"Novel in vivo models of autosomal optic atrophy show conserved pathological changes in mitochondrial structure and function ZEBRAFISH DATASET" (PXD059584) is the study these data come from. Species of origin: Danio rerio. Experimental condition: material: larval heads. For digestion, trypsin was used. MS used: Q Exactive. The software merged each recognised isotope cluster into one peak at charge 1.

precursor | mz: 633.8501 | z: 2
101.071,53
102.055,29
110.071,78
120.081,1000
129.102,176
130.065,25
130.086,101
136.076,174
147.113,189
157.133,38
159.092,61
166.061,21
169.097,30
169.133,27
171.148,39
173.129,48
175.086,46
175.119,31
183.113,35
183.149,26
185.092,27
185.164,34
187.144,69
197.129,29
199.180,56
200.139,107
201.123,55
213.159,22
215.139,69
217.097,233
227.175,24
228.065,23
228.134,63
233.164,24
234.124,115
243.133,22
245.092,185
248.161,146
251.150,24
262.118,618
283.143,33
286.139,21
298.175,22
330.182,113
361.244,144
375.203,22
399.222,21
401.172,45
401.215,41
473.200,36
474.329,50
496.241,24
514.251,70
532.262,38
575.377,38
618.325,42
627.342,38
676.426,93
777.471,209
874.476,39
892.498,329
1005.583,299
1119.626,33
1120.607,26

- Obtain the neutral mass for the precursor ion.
  1265.686 Da [(m/z − 1.00728) × 2].

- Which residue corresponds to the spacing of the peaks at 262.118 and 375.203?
  The difference is 113.085, which corresponds to leucine or isoleucine (L/I), residue mass 113.084.

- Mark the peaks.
  147.113 (y(1) +K), 248.161 (y(2) +T), 361.244 (y(3) +L), 474.329 (y(4) +I), 575.377 (y(5) +T), 676.426 (y(6) +T), 777.471 (y(7) +T), 892.498 (y(8) +D), 1005.583 (y(9) +L), 1119.626 (y(10) +N), 262.118 (b(2) +FN), 375.203 (b(3) +L), 129.102 (y(1)-H2O), 130.086 (y(1)-NH3), 245.092 (b(2)-NH3), 473.200 (b(4)-NH3), 234.124 (a(2)), 187.144 (TI-CO internal), 197.129 (TI-H2O internal), 199.180 (IL-CO internal), 200.139 (NL-CO internal), 215.139 (TI internal), 227.175 (IL internal), 228.134 (NL internal), 120.081 (immonium F)

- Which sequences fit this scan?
  FNLDTTTILTK
How sure: secure

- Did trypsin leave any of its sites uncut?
  None were missed.

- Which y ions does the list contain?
  y1, y2, y3, y4, y5, y6, y7, y8, y9 and y10.

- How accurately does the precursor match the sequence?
  Referenced to the computed m/z of 633.8506, the error is -0.8 ppm.